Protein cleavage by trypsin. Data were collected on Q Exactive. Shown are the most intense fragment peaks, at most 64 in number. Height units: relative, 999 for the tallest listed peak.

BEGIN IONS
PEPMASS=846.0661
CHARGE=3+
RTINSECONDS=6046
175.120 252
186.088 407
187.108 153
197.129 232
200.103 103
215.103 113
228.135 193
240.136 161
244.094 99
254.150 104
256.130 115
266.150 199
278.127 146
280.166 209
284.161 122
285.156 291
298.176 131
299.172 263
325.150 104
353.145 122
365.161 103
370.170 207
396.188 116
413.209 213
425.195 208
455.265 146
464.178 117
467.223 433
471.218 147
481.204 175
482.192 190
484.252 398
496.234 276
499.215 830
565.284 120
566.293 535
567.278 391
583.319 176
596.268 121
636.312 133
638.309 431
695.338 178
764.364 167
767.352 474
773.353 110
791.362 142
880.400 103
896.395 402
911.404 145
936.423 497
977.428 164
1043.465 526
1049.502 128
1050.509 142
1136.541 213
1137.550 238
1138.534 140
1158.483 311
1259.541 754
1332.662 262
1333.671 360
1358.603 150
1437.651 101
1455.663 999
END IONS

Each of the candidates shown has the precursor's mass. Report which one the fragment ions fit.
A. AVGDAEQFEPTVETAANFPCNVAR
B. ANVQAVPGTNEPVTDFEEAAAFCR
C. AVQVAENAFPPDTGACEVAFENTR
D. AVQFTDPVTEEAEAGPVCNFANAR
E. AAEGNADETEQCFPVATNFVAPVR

Candidate B. Matched b and y ions by option: 3 for A, 19 for B, 2 for C, 3 for D and 1 for E.

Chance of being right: 0.99
Matched peaks:
  175.120 y1
  186.088 b2
  197.129 int. VP
  200.103 int. QA
  228.135 int. VQ
  244.094 int. NE
  254.150 int. VPG
  256.130 int. PGT
  278.127 y2
  280.166 int. PVT-H2O
  285.156 b3
  298.176 int. PVT
  299.172 int. VQA
  370.170 int. PGTN
  396.188 b4-NH3
  413.209 b4
  425.195 y3
  467.223 b5-NH3
  484.252 b5
  496.234 y4
  499.215 int. PGTNE
  566.293 b6-NH3
  567.278 y5
  583.319 b6
  596.268 int. PGTNEP
  638.309 y6
  767.352 y7
  896.395 y8
  977.428 y18^2
  1043.465 y9
  1158.483 y10
  1259.541 y11
  1358.603 y12
  1437.651 y13-H2O
  1455.663 y13